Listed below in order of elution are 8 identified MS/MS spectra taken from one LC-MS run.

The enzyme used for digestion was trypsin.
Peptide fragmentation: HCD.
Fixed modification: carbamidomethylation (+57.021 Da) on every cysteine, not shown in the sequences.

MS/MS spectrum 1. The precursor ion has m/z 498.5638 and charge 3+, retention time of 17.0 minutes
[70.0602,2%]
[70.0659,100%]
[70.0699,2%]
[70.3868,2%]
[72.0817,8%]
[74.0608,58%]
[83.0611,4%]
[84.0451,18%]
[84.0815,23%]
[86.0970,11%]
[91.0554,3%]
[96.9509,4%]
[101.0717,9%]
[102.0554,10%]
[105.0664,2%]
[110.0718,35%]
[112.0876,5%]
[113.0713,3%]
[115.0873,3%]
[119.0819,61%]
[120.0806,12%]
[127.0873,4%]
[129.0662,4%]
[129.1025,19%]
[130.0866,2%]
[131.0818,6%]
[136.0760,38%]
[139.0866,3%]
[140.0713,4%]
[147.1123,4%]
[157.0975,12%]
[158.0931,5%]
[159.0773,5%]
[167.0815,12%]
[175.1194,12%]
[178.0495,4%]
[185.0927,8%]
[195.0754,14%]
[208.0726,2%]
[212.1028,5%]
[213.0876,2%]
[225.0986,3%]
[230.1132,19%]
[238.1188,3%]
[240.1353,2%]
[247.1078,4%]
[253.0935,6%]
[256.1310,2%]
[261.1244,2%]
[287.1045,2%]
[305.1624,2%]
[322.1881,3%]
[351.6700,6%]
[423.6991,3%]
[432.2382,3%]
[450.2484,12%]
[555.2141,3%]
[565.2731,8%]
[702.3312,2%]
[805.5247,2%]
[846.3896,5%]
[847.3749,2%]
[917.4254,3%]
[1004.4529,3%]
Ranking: {"TQYPSAGSHDQFR": 0.99}
Matched intensity: 68% | Residues whose order the peaks leave open: T1-Q2, Y3-P4, G7-S8
Assignments: immonium P = 70.0659, a1 = 74.0608, immonium Y = 136.0760, immonium H = 110.0718, b2 = 230.1132, immonium Q-NH3 = 84.0451, int. PS-CO = 157.0975, immonium F = 120.0806, y1 = 175.1194, int. PS-H2O = 167.0815, y3 = 450.2484, immonium Q = 101.0717, int. PS = 185.0927, y4 = 565.2731, int. SA-CO = 131.0818, int. HD = 253.0935, y5++ = 351.6700, b2-H2O = 212.1028, y1-NH3 = 158.0931, immonium R-NH3 = 112.0876, int. SA = 159.0773, y7 = 846.3896, int. AG = 129.0662, y9 = 1004.4529, int. SH = 225.0986, y7++ = 423.6991, y3-H2O = 432.2382, int. PSA-H2O = 238.1188, y2 = 322.1881, y8 = 917.4254, int. YP = 261.1244, y5 = 702.3312, y2-NH3 = 305.1624, int. PSA = 256.1310, b2-NH3 = 213.0876

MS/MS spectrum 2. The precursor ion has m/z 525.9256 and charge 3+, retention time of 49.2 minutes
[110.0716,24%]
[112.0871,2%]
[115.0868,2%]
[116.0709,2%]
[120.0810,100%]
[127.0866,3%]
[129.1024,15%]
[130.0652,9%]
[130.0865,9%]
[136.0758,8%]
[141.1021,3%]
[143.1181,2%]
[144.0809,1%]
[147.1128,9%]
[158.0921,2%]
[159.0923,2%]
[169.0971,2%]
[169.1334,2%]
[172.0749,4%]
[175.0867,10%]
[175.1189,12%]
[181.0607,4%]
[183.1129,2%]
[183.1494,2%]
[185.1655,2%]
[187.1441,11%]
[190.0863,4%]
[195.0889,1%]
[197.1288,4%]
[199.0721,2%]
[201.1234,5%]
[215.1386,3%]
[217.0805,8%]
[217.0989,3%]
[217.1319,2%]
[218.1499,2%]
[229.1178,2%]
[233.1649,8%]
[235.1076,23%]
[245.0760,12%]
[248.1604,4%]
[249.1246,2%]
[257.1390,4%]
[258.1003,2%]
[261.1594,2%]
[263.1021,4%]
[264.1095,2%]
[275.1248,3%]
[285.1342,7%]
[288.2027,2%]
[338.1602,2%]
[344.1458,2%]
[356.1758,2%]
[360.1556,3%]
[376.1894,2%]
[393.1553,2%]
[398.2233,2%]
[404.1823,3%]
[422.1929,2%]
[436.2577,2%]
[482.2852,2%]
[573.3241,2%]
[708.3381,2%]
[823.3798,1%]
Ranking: {"DFDEVLFHHFAAK": 0.90}
Matched intensity: 64% | Residues whose order the peaks leave open: D1-F2, D3-H9, F10-A11
Assignments: immonium F = 120.0810, immonium H = 110.0716, a2 = 235.1076, y1-H2O = 129.1024, int. DE = 245.0760, y1-NH3 = 130.0865, y1 = 147.1128, int. DE-CO = 217.0805, int. LF-CO = 233.1649, int. FH = 285.1342, y2-NH3 = 201.1234, int. FH-CO = 257.1390, b2 = 263.1021, int. HH = 275.1248, int. EV = 229.1178, y4 = 436.2577, int. FHH = 422.1929, y2 = 218.1499, int. DEV = 344.1458, int. LF = 261.1594

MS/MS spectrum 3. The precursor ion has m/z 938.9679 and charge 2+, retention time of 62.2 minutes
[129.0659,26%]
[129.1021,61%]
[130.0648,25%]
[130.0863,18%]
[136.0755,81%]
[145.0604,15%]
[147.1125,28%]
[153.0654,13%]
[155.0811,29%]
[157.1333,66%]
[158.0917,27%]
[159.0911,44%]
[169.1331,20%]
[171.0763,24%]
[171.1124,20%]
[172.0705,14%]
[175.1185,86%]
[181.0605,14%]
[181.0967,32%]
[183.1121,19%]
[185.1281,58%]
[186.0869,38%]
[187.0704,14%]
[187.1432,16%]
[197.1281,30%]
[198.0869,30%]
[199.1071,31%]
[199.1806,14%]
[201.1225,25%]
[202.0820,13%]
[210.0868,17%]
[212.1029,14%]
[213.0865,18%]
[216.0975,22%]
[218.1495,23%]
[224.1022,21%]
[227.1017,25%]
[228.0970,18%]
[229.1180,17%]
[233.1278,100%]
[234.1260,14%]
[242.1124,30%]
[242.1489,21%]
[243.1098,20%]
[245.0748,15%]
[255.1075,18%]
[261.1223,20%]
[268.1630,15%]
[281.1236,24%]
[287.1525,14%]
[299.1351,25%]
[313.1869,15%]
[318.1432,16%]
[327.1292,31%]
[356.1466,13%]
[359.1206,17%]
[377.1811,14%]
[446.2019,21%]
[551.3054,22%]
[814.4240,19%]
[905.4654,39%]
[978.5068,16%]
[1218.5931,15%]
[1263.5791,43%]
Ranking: {"ALAGSTIGGEDLLQNMMR": 0.90}
Matched intensity: 20% | Residues whose order the peaks leave open: A1-L2, A3-G4, S5-I7, G8-D11, L12-M17
Assignments: y1 = 175.1185, a2 = 157.1333, b2 = 185.1281, y11 = 1263.5791, y7 = 905.4654, y1-NH3 = 158.0917, b4 = 313.1869

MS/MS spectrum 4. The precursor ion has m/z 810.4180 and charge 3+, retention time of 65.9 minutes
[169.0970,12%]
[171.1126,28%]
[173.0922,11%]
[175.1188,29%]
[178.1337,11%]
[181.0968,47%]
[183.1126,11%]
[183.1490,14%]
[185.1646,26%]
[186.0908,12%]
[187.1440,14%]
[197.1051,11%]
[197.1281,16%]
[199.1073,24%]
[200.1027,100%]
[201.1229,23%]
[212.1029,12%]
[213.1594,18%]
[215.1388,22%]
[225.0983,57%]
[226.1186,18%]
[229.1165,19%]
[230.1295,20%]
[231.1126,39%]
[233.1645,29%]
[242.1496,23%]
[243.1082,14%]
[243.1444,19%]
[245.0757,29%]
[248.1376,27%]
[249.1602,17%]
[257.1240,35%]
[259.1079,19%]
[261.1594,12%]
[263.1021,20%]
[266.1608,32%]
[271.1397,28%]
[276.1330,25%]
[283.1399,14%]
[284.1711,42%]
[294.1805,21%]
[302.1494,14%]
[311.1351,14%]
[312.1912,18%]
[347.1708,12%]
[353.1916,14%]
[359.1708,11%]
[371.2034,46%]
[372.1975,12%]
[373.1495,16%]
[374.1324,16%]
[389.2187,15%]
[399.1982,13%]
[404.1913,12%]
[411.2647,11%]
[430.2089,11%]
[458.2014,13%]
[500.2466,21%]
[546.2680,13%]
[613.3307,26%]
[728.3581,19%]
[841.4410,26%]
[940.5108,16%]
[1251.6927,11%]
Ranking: {"AAGAQFIQFDEPTLVLDLESHK": 0.99}
Matched intensity: 39% | Residues whose order the peaks leave open: A1-G3, I7-E11, P12-L14, H21-K22
Assignments: b3 = 200.1027, y3 = 371.2034, y2 = 284.1711, int. GAQ = 257.1240, y2-H2O = 266.1608, b4 = 271.1397, y5 = 613.3307, y7 = 841.4410, int. PTL-H2O = 294.1805, y4 = 500.2466, y6 = 728.3581, a4 = 243.1444, int. PTL = 312.1912, y8 = 940.5108, int. QFI = 389.2187, y3-H2O = 353.1916, b5 = 399.1982, b6 = 546.2680, int. AQF = 347.1708, int. GAQF = 404.1913, y11 = 1251.6927

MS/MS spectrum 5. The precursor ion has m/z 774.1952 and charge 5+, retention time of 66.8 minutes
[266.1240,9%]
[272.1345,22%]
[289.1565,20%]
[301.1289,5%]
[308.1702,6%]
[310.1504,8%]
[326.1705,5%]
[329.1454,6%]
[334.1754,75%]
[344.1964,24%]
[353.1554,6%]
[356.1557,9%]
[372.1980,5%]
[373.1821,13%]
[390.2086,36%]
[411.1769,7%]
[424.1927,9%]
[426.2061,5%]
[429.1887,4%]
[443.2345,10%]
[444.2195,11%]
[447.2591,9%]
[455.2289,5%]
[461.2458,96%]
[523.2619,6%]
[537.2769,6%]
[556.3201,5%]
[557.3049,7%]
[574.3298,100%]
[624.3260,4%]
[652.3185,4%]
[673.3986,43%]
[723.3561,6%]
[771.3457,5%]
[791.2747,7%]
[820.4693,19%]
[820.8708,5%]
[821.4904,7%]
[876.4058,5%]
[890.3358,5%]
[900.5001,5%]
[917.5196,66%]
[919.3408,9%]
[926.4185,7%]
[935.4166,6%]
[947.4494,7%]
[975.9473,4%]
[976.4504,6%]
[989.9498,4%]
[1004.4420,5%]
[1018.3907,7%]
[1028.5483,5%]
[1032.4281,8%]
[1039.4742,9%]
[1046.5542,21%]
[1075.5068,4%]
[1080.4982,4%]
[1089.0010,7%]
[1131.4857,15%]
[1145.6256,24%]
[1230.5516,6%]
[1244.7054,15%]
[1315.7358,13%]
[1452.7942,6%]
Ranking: {"AYVIVNDSCYHQLVTHWLNTHAVVEPFVIATNR": 0.90}
Matched intensity: 77% | Residues whose order the peaks leave open: A1-V3, V5-T20, T31-R33
Assignments: y5 = 574.3298, y4 = 461.2458, b3 = 334.1754, y8 = 917.5196, y6 = 673.3986, y3 = 390.2086, y10 = 1145.6256, int. PFV = 344.1964, y2-NH3 = 272.1345, y9 = 1046.5542, y7 = 820.4693, y11 = 1244.7054, y12 = 1315.7358, y3-NH3 = 373.1821, y4-NH3 = 444.2195, y4-H2O = 443.2345, int. HQ = 266.1240, b4 = 447.2591, int. NTHA = 424.1927, int. THA = 310.1504, y5-NH3 = 557.3049, int. VND = 329.1454, int. NTH = 353.1554, int. HAV = 308.1702, y13 = 1452.7942, int. YH = 301.1289, int. VEP = 326.1705, b9-H2O = 1004.4420, y5-H2O = 556.3201, y9-H2O = 1028.5483, y3-H2O = 372.1980, y8-NH3 = 900.5001, int. YHQ = 429.1887

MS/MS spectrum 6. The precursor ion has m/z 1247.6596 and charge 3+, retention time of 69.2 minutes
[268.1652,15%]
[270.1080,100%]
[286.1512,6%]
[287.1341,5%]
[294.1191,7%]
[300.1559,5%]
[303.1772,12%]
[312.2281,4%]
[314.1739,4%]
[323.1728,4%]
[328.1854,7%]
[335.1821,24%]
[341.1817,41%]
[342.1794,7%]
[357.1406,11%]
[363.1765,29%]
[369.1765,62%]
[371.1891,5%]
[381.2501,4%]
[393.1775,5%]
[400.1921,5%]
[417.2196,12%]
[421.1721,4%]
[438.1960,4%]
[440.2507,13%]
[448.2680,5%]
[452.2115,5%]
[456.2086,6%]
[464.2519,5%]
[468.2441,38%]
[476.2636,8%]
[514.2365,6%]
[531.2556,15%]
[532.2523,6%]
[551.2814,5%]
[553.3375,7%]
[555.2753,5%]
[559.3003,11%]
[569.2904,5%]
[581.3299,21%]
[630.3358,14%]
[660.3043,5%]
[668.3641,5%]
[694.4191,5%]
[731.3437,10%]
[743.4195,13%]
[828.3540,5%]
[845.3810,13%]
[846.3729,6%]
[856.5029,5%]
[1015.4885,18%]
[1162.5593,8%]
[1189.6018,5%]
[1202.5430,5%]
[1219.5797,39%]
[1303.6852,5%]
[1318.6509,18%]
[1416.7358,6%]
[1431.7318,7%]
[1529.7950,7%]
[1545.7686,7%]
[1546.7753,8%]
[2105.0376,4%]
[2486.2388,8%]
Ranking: {"LSPGDVVIIPAGHPVAISASSNLNLVGFGINAENNQR": 0.90}
Matched intensity: 69% | Residues whose order the peaks leave open: L1-V6, I8-I17, S18-L23, G29-I30, Q36-R37
Assignments: int. PGD = 270.1080, int. PGDV = 369.1765, y11 = 1219.5797, int. PGDVV = 468.2441, int. PAGH = 363.1765, int. PGDVVI = 581.3299, y12 = 1318.6509, y9 = 1015.4885, int. PVA = 268.1652, y4 = 531.2556, y7 = 845.3810, y3 = 417.2196, y2 = 303.1772, int. SPGD = 357.1406, int. PAGHPV = 559.3003, y6 = 731.3437, y14 M+1 = 1546.7753, y10 = 1162.5593, y13 = 1431.7318, y14 = 1545.7686, int. NLN = 342.1794, y4-NH3 = 514.2365, y2-NH3 = 286.1512, y3-NH3 = 400.1921, y7-NH3 = 828.3540, b7 = 668.3641, y5 = 660.3043, y11-NH3 = 1202.5430, b6 = 569.2904, int. GDVV = 371.1891, b5-H2O = 452.2115, b6-H2O = 551.2814, y20 = 2105.0376, int. PVAI = 381.2501, int. VVI = 312.2281

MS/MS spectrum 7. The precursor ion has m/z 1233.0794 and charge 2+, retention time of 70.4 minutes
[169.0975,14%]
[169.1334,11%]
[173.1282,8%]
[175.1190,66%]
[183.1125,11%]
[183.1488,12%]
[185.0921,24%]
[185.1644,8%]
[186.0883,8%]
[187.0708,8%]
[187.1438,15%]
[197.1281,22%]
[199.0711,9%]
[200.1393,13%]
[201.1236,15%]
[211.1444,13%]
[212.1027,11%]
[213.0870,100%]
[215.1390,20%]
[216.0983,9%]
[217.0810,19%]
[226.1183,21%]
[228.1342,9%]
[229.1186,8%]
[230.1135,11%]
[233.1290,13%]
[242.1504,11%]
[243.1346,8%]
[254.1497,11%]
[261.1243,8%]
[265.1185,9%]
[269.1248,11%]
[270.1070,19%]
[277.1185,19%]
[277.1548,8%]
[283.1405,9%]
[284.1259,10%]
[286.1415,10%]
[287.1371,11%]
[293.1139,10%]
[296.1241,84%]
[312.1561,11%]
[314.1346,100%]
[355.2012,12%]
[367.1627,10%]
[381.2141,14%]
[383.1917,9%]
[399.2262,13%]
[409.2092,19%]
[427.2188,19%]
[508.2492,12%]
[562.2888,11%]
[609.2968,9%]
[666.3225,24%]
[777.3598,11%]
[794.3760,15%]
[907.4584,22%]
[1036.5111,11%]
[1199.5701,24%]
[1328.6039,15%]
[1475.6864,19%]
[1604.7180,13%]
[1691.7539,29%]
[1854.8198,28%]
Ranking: {"LAPDTLYSEFEYELQGTGFER": 0.99}
Matched intensity: 46% | Residues whose order the peaks leave open: L1-L6, G18-E20
Assignments: int. PDT = 314.1346, int. PDT-H2O = 296.1241, y1 = 175.1190, y14 = 1691.7539, y15 = 1854.8198, y6 = 666.3225, y10 = 1199.5701, y8 = 907.4584, int. PDTL = 427.2188, y12 = 1475.6864, y7 = 794.3760, y11 = 1328.6039, y13 = 1604.7180, y4 = 508.2492, y7-NH3 = 777.3598, y2-NH3 = 287.1371, y9 = 1036.5111, int. APD = 284.1259, y5 = 609.2968, int. GTG = 216.0983

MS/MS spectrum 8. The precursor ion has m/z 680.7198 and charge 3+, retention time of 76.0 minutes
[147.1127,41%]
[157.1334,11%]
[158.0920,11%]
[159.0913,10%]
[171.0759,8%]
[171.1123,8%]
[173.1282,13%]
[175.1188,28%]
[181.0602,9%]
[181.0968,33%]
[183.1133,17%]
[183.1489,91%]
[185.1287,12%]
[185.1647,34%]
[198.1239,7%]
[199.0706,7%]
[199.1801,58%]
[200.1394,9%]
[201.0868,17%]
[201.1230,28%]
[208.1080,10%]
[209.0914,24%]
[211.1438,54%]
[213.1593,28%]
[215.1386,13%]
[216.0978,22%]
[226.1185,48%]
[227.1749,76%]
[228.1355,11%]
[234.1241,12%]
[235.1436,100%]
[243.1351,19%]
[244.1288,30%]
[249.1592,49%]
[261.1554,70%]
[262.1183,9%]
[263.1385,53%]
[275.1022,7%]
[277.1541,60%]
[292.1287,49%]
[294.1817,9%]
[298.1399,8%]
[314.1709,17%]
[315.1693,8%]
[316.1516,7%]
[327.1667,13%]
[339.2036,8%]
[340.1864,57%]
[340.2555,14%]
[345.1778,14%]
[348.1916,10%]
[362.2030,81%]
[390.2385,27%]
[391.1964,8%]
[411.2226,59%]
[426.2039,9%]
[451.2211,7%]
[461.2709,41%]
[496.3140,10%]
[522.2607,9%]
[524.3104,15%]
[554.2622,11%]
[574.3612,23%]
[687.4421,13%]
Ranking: {"YVYQPIEALYLLLVTNK": 0.99}
Matched intensity: 41% | Residues whose order the peaks leave open: Y1-V2, P5-L11
Assignments: a2 = 235.1436, y3 = 362.2030, y2 = 261.1554, int. PIEA = 411.2226, int. PIE = 340.1864, b2 = 263.1385, y4 = 461.2709, y1 = 147.1127, y2-NH3 = 244.1288, int. LYL = 390.2385, y5 = 574.3612, int. IEA = 314.1709, int. PIEAL = 524.3104, y3-NH3 = 345.1778, y6 = 687.4421, b4 = 554.2622, int. ALY = 348.1916, b3 = 426.2039, int. VYQ = 391.1964, int. QPI = 339.2036